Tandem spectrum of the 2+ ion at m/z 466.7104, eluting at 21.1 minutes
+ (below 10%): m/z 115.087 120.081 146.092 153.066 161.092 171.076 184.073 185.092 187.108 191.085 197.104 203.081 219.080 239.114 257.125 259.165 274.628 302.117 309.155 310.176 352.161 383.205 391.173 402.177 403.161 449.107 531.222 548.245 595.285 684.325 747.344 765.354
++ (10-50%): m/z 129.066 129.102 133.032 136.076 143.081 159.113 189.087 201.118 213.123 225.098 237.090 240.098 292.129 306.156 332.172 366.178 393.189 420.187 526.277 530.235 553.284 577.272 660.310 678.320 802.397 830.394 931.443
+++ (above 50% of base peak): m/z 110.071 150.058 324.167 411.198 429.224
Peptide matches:
* SVHSPSTSM (prob. 99%)
Modifications: none
Formula: C37H61N11O15S
Precursor mass error: -0.7 ppm
Matched intensity: 40%
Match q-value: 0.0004
Taxon: Homo sapiens
Observed mass: 931.406 Da
Fragment ions:
* 150.058 = y(1)
* 411.198 = b(4)
* 324.167 = b(3)
* 110.071 = imm(H)
* 237.090 = y(2)
* 159.113 = a(2)
* 306.156 = b(3)-H2O
* 393.189 = b(4)-H2O
* 678.320 = b(7)-H2O
* 577.272 = b(6)-H2O
* 383.205 = a(4)
* 595.285 = b(6)
* 219.080 = y(2)-H2O
* 765.354 = b(8)-H2O
* 187.108 = b(2)

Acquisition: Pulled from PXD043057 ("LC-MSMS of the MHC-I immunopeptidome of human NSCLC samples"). organism=Homo sapiens. Sample conditions: material: lung tumor tissue; clinical group: non-small cell lung carcinoma; extract: MHC class I immunoprecipitation (W6/32), eluted peptides. No protease step here; the peptides were measured undigested. The instrument in this experiment was orbitrap.